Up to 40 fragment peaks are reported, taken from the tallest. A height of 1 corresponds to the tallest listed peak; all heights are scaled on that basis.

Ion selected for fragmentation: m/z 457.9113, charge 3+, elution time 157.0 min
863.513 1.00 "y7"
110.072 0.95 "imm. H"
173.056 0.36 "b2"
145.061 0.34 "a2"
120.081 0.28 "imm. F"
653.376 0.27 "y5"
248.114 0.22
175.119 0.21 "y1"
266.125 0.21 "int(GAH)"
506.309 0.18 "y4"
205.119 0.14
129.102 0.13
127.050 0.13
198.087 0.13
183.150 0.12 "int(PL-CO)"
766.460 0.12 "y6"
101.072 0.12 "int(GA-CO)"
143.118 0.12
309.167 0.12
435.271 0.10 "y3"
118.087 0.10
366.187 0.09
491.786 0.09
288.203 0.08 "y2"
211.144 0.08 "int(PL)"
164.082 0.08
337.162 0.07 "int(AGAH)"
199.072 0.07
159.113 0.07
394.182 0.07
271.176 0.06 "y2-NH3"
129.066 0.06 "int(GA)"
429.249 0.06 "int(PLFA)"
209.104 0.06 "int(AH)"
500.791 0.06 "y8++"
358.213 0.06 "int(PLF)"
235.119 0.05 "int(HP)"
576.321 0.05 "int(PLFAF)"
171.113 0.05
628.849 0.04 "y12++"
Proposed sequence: N(+0.98)GAGAHPLFAFLR
Confidence in the match: 0.99
Elemental formula: C64H94N18O16
Calculated mass: 1370.7095 Da
Error: +1.9 ppm
Matched intensity: 76%
Backbone bonds with an ion: 10 of 12
Species: Homo sapiens
Neutral mass: 1370.712 Da

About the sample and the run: Organism: Homo sapiens. The sample: material: peripheral blood mononuclear cells; treatment: inflammatory stimulation plus dexamethasone; extract: cytoplasmic proteins. Spectra were acquired by HCD fragmentation.